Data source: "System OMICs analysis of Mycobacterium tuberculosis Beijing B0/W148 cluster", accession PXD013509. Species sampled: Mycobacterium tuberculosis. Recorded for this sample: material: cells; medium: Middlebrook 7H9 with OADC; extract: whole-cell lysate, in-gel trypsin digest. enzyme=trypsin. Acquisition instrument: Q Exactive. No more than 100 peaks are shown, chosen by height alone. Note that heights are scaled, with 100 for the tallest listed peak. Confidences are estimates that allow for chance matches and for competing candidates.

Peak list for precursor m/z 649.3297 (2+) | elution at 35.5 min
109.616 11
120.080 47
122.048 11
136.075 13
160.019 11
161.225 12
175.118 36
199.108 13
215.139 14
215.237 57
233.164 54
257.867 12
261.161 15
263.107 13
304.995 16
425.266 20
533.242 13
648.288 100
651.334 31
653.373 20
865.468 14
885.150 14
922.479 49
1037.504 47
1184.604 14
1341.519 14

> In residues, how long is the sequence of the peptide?
Residues: 11.

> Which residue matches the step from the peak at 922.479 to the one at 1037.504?
Gap: 115.025 | Match: aspartate (D) | Residue mass: 115.027

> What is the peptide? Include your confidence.
IFDGPDEVHLR [99%]

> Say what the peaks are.
120.08 [immonium F] | 175.12 [y1] | 233.16 [a2] | 261.16 [b2] | 425.27 [y3] | 653.37 [y5] | 865.47 [y7] | 922.48 [y8] | 1037.50 [y9]

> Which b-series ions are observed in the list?
b2.

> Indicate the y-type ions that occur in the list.
y1, y3, y5, y7, y8 and y9.

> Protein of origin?
Probable acyl-CoA dehydrogenase FadE2 (fadE2, P96831), residues 378 to 388.

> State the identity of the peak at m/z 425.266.
Ion y3 is the peak at m/z 425.266: the last 3 residues (HLR), charge 1+.